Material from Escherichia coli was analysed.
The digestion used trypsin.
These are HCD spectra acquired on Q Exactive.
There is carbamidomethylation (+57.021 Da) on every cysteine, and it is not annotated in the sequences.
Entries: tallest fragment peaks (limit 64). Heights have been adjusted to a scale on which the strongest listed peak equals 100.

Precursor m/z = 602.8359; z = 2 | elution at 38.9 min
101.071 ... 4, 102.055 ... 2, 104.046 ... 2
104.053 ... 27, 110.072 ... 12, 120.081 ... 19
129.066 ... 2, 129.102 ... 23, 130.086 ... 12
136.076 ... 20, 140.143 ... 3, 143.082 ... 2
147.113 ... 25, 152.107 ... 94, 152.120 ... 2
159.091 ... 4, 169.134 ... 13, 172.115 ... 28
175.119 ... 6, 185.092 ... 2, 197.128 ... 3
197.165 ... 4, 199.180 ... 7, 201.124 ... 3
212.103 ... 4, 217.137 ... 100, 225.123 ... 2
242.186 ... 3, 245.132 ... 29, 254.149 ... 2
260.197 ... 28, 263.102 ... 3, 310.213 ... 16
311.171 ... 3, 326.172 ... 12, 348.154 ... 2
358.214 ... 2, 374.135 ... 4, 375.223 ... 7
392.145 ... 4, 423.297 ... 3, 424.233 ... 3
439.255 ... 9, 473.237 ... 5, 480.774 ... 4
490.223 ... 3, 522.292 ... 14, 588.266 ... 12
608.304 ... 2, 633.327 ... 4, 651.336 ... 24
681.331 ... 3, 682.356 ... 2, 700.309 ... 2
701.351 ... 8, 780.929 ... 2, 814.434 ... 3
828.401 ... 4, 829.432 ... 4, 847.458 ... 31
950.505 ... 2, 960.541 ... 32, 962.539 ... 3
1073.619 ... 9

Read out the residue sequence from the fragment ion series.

Precursor m/z = 602.8359, charge = 2+, neutral mass = 1203.657 Da.

y ladder, starting at 19.018 for water plus a proton, read from the C-terminus:
y1 147.113: +128.095 = K
y2 260.197: +113.084 = L/I
y3 375.223: +115.026 = D
y4 522.292: +147.069 = F
y5 651.336: +129.044 = E
y ion 847.458: +196.122 = a gap consistent with P + V
y ion 960.541: +113.083 = L/I
y ion 1073.619: +113.078 = L/I
Whole peptide (MH+) minus the last y ion: 131.05 = M

The b ladder begins at 1.007 (a proton) and is read from the N-terminus:
b2 245.132: +244.125 = a gap consistent with F + P, or L/I + M
b3 358.214: +113.082 = L/I

Combined: MLL[196.122 Da]EFDLK. These steps give only the mass of each gap. L stands for leucine or isoleucine, which have the same mass.

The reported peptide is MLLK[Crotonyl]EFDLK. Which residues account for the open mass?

- K[Crotonyl]: calculated 196.121, observed 196.122
The peptide's calculated mass is 1203.657 Da.

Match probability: 0.99
Matched peaks: 147.113: y1+ | 260.197: y2+ | 375.223: y3+ | 522.292: y4+ | 651.336: y5+ | 326.172: y5++ | 847.458: y6+ | 424.233: y6++ | 960.541: y7+ | 480.774: y7++ | 1073.619: y8+ | 245.132: b2+ | 358.214: b3+ | 473.237: b7++ | 129.102: y1-H2O+ | 130.086: y1-NH3+ | 242.186: y2-H2O+ | 633.327: y5-H2O+ | 217.137: a2+ | 263.102: FD internal | 310.213: LK[Crotonyl] internal | 374.135: EFD-H2O internal | 392.145: EFD internal | 423.297: LLK[Crotonyl] internal | 439.255: LK[Crotonyl]E internal | 588.266: K[Crotonyl]EFD internal | 102.055: immonium E | 104.053: immonium M | 120.081: immonium F